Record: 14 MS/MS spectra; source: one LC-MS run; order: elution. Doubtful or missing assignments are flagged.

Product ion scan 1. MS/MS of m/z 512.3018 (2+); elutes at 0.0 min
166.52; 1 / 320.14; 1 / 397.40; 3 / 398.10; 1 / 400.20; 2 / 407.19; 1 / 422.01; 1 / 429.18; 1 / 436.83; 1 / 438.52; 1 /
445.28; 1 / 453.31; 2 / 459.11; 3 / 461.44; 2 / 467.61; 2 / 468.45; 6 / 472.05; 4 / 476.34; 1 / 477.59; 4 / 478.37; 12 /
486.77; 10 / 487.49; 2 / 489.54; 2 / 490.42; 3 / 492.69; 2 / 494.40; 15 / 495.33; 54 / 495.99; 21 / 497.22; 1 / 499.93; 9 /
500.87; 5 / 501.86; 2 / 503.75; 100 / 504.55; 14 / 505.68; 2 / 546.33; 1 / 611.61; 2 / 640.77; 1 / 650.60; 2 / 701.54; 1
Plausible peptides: none found

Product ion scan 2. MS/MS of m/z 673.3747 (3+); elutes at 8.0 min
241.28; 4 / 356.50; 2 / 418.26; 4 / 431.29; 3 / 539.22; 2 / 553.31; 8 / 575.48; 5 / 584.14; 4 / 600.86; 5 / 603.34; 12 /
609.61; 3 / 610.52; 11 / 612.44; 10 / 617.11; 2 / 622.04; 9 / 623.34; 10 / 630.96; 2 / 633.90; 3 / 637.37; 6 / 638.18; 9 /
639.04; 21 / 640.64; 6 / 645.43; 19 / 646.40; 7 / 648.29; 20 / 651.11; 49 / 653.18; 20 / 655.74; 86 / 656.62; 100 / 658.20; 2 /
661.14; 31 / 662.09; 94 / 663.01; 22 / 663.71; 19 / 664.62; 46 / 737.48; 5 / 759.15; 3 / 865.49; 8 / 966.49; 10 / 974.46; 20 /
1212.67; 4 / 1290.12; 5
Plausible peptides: unknown

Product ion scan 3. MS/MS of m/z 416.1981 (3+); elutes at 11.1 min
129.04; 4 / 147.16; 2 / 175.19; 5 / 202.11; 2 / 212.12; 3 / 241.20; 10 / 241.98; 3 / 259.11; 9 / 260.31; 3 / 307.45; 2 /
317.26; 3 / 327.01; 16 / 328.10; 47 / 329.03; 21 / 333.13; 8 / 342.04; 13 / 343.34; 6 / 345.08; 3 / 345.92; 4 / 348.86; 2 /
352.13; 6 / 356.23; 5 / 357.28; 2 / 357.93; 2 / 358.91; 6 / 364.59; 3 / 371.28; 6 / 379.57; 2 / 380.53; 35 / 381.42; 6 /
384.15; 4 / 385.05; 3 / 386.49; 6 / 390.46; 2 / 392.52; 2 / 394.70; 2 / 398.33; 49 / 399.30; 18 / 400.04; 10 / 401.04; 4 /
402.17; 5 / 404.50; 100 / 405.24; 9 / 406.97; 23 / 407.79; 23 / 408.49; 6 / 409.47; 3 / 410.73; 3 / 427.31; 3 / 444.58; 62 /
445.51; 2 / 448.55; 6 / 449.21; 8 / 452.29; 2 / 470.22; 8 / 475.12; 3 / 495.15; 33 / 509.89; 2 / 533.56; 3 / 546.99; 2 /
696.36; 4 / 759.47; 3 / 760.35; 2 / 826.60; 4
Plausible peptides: {"EETKPEEAGEK": "probable"}
Explained peaks:
| m/z | ion |
|---|---|
| 147.16 | y1 |
| 241.20 | b2-18 |
| 259.11 | b2 |
| 333.13 | y3 |
| 342.04 | b3-18 |
| 380.53 | y7(2+) |
| 404.50 | y4 |
| 444.58 | y8(2+) |
| 470.22 | b4-18 |
| 495.15 | y9(2+) |
| 759.47 | y7 |

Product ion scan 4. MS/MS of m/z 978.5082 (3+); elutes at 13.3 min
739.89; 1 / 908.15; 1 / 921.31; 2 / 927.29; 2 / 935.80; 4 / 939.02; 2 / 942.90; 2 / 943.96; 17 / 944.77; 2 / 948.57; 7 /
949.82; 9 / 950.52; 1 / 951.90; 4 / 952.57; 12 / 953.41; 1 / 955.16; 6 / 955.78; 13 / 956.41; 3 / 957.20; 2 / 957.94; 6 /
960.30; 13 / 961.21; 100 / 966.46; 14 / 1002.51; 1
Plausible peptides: no reliable match

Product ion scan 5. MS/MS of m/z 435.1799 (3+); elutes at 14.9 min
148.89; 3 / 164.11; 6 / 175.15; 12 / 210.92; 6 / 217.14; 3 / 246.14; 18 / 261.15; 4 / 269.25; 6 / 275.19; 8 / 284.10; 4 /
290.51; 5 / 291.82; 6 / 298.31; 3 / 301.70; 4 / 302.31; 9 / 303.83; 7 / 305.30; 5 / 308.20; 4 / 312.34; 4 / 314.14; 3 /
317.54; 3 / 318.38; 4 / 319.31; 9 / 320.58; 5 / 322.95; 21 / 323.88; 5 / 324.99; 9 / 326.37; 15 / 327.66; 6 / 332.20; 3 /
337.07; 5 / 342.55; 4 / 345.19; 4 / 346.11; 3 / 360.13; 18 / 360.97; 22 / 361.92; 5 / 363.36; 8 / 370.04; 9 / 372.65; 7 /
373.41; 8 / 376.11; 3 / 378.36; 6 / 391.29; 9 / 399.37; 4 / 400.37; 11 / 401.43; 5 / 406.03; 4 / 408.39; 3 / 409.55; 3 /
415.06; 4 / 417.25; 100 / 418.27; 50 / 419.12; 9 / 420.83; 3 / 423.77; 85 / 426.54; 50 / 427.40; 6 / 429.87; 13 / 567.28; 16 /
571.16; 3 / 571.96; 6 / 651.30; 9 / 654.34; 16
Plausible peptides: no confident match

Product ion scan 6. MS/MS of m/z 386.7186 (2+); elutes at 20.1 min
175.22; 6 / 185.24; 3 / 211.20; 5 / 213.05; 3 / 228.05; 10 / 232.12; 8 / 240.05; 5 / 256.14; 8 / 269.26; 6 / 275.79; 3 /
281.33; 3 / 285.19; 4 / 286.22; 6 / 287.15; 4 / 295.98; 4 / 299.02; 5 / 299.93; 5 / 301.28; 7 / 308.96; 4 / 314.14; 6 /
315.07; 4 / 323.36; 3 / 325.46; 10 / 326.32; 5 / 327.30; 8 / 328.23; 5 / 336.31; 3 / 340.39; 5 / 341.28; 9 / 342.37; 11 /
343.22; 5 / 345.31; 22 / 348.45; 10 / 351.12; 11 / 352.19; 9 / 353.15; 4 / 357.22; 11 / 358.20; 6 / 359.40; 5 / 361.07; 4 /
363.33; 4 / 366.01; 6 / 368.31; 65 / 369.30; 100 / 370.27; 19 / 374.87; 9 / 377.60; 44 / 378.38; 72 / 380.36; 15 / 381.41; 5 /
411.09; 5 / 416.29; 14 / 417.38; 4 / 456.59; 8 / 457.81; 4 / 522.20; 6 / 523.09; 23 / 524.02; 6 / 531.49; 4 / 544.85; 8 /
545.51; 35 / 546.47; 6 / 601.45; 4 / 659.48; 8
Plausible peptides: {"INEAIGR": "probable"}
Explained peaks:
| m/z | ion |
|---|---|
| 175.22 | y1 |
| 211.20 | b2-17 |
| 228.05 | b2 |
| 232.12 | y2 |
| 327.30 | y3-18 |
| 345.31 | y3 |
| 357.22 | b3 |
| 377.60 | parent-18(2+) |
| 416.29 | y4 |
| 417.38 | y4+i |
| 545.51 | y5 |
| 546.47 | y5+i |
| 659.48 | y6 |

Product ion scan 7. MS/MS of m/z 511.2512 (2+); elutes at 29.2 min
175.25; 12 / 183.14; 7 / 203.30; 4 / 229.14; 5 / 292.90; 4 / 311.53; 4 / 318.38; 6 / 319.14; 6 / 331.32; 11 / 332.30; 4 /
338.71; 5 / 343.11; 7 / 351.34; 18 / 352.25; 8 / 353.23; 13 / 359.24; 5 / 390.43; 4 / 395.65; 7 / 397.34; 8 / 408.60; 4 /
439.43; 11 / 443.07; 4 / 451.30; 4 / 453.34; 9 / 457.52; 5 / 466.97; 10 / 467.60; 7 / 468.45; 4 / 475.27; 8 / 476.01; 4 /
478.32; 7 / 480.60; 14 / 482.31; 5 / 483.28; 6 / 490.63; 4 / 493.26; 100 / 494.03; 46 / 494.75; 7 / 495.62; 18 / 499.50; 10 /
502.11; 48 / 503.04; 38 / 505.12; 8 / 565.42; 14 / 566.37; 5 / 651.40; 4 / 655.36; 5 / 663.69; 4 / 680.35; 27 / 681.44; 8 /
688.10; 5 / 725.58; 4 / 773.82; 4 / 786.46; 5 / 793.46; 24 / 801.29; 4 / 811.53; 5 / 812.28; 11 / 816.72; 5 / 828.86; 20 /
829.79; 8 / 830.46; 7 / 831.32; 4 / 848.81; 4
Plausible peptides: {"EVLDSM[Oxidation]GVR": "favoured"}
Explained peaks:
| m/z | ion |
|---|---|
| 175.25 | y1 |
| 229.14 | b2 |
| 331.32 | y3 |
| 397.34 | y7(2+) |
| 478.32 | y4 |
| 502.11 | parent-18(2+) |
| 565.42 | y5 |
| 566.37 | y5+i |
| 680.35 | y6 |
| 681.44 | y6+i |
| 793.46 | y7 |

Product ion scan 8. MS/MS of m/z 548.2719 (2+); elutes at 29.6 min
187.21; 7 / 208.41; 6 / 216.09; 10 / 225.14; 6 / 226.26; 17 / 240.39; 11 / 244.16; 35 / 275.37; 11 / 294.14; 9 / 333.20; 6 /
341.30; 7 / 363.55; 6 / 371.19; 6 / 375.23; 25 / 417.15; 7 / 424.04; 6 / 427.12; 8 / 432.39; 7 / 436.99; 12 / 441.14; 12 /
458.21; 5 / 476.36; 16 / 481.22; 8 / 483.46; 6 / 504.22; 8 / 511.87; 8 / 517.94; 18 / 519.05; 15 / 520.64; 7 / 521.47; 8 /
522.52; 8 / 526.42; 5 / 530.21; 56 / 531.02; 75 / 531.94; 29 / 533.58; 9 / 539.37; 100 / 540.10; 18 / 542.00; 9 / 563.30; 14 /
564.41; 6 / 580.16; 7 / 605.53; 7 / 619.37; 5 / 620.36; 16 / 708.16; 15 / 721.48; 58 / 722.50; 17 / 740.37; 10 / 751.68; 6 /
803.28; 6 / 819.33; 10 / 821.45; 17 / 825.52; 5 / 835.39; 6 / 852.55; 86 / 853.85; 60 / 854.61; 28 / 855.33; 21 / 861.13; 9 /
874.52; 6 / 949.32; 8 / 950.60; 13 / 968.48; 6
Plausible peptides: {"NEMTSSSVLK": "favoured"}
Explained peaks:
| m/z | ion |
|---|---|
| 216.09 | a2 |
| 226.26 | b2-18 |
| 244.16 | b2 |
| 341.30 | y3-18 |
| 375.23 | b3 |
| 458.21 | b4-18 |
| 476.36 | b4 |
| 539.37 | parent-18(2+) |
| 563.30 | b5 |
| 564.41 | b5+i |
| 620.36 | y6 |
| 721.48 | y7 |
| 722.50 | y7+i |
| 819.33 | b8-17 |
| 852.55 | y8 |

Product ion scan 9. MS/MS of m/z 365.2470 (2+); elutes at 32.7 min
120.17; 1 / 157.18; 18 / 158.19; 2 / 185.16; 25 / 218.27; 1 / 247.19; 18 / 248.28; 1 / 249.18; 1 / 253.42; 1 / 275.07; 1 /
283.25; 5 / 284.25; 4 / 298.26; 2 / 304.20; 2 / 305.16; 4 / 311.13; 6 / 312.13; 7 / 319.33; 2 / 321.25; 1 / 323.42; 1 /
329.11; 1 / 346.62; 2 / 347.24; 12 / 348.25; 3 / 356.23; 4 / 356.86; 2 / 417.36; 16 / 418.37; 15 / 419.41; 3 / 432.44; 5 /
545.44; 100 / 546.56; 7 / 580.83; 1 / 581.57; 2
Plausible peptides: {"AILLTAK": "uncertain"}
Explained peaks:
| m/z | ion |
|---|---|
| 157.18 | a2 |
| 185.16 | b2 |
| 298.26 | b3 |
| 319.33 | y3 |
| 356.23 | parent-18(2+) |
| 432.44 | y4 |
| 545.44 | y5 |
| 546.56 | y5+i |

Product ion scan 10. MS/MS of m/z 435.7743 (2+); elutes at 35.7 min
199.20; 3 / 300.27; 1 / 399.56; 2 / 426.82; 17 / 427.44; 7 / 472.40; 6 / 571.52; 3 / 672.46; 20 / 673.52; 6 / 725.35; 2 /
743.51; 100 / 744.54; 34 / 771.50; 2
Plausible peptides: unidentified

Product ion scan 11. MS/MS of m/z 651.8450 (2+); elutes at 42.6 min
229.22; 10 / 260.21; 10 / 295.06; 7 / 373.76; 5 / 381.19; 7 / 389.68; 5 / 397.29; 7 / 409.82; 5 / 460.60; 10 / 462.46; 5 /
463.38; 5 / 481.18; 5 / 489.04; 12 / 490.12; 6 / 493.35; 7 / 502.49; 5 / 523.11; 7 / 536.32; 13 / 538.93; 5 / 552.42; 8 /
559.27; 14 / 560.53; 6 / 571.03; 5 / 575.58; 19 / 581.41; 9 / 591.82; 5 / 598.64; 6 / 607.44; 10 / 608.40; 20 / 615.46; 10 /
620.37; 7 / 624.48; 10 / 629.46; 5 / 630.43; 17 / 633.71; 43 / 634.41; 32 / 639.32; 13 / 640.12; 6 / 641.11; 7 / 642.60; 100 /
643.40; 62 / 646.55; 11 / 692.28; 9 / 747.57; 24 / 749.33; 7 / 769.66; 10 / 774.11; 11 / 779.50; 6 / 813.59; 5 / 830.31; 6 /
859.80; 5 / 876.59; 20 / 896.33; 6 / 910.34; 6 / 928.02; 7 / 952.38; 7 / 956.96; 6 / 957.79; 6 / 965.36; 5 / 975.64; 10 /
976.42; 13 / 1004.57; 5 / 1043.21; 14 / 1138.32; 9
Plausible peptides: no peptide assigned

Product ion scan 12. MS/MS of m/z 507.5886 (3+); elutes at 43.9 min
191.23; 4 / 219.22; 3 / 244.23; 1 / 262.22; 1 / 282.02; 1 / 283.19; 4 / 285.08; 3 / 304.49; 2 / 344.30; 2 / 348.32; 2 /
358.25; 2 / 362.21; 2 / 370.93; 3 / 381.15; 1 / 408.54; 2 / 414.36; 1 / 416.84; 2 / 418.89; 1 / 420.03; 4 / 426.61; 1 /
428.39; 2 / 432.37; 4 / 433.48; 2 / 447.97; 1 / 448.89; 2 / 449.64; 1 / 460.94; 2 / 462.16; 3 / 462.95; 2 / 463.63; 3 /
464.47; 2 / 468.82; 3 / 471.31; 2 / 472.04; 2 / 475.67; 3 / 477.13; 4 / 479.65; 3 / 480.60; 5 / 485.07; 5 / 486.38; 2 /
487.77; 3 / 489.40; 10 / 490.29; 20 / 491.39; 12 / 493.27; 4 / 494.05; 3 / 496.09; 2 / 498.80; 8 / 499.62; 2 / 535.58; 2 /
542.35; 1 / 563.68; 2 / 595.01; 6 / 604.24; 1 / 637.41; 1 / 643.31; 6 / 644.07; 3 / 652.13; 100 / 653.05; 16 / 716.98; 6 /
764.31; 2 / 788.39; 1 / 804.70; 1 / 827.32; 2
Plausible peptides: no reliable match

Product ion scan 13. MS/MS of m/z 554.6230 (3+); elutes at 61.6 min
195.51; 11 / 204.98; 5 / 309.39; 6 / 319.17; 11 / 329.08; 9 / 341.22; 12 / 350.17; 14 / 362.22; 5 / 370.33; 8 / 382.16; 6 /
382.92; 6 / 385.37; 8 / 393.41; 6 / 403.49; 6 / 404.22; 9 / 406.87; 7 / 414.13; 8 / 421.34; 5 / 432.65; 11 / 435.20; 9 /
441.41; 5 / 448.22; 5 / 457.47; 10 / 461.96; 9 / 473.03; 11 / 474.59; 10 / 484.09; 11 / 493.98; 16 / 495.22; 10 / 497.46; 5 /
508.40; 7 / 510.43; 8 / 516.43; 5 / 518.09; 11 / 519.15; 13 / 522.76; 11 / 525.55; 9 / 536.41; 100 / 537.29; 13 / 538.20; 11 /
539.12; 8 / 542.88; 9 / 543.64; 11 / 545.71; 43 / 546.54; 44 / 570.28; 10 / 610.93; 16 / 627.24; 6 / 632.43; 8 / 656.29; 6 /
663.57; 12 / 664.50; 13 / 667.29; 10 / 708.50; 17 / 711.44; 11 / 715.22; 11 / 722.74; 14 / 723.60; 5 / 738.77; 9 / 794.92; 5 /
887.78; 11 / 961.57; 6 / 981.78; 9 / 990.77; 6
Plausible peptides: no reliable match

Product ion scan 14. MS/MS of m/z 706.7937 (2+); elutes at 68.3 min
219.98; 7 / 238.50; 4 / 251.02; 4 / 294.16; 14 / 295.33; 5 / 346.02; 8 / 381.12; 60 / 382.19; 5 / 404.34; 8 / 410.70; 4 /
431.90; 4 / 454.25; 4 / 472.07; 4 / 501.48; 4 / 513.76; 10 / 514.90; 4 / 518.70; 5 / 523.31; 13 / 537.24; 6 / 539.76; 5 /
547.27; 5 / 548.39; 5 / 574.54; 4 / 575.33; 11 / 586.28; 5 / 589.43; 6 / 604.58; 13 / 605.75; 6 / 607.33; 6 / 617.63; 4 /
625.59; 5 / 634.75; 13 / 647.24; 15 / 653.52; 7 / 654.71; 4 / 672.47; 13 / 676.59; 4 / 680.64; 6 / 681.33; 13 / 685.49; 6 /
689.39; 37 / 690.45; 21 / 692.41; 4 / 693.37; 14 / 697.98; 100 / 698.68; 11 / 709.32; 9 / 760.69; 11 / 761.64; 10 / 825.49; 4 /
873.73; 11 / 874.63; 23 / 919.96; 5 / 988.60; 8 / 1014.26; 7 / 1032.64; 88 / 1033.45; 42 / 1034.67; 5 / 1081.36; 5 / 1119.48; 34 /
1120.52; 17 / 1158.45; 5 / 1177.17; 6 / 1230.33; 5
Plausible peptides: no confident match

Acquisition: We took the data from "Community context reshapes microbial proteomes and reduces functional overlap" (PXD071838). Proteins were cut into peptides with trypsin. Fragmentation technique: CID. The fragment scans are low resolution (about ±0.5 m/z).